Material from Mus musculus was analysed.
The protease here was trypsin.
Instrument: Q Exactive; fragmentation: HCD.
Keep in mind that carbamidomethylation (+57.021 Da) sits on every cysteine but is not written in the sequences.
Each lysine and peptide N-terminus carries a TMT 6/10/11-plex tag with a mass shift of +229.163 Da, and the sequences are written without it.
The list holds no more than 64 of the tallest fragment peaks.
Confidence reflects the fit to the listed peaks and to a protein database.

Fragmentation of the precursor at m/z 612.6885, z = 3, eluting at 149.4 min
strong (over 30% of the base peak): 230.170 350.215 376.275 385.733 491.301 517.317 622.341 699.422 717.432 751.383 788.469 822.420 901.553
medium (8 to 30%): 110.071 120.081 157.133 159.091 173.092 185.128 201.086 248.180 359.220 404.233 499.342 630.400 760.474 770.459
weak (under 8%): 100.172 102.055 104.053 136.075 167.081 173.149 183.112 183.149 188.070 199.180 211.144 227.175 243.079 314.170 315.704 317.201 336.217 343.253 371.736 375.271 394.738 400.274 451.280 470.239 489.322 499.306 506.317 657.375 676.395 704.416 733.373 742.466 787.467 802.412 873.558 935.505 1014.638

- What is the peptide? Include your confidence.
  SSLLSALLAEMDK
Probability: 99%

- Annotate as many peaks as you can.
  - imm. E, 102.055
- imm. M, 104.053
- internal AL-CO, 157.133
- internal AE-CO, 173.092
- internal AL, 185.128
- internal LL-CO, 199.180
- internal AE, 201.086
- internal LL, 227.175
- cleaved tag, 230.170
- internal LAE, 314.170
- b1, 317.201
- y1, 376.275
- b2, 404.233
- a3, 489.322
- y2, 491.301
- b3-H2O, 499.306
- b3, 517.317
- y3, 622.341
- b4, 630.400
- b5-H2O, 699.422
- b5, 717.432
- y4-H2O, 733.373
- y4, 751.383
- a6, 760.474
- b6-H2O, 770.459
- b6, 788.469
- y5, 822.420
- a7, 873.558
- b7, 901.553
- y6, 935.505
- b8, 1014.638